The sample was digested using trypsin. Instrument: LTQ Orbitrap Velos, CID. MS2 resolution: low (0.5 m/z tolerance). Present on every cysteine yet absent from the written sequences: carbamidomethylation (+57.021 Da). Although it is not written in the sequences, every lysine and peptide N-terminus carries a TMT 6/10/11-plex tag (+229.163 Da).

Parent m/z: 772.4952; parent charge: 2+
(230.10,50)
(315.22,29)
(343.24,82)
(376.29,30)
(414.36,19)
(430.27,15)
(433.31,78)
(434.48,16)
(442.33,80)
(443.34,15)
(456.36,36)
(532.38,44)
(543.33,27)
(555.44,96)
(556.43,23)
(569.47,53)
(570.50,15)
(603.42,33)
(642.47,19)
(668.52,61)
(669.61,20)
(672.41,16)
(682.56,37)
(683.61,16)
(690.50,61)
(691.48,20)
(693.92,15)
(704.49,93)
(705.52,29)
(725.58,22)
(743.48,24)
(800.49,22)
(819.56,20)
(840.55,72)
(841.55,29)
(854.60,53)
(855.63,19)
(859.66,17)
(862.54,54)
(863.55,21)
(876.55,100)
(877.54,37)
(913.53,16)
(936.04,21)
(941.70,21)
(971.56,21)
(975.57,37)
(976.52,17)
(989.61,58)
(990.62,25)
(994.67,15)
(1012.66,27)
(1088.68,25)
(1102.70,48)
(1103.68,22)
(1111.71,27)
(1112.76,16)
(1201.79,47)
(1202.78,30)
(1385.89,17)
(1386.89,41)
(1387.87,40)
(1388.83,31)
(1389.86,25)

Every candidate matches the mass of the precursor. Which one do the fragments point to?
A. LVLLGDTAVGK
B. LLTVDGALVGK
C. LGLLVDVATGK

The answer is A. Matched b and y ion counts: 19 for A, 9 for B and 9 for C.

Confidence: 0.98
Fragment annotation: 315.22 [a1+], 343.24 [b1+], 376.29 [y1+], 414.36 [a2+], 433.31 [y2+], 434.48 [y2+ M+1], 442.33 [b2+], 443.34 [b2+ M+1], 532.38 [y3+], 555.44 [b3+], 556.43 [b3+ M+1], 603.42 [y4+], 668.52 [b4+], 669.61 [b4+ M+1], 704.49 [y5+], 705.52 [y5+ M+1], 725.58 [b5+], 819.56 [y6+], 840.55 [b6+], 841.55 [b6+ M+1], 876.55 [y7+], 877.54 [y7+ M+1], 941.70 [b7+], 971.56 [y8-H2O+], 989.61 [y8+], 990.62 [y8+ M+1], 994.67 [b8-H2O+], 1012.66 [b8+], 1102.70 [y9+], 1103.68 [y9+ M+1], 1111.71 [b9+], 1112.76 [b9+ M+1], 1201.79 [y10+], 1202.78 [y10+ M+1]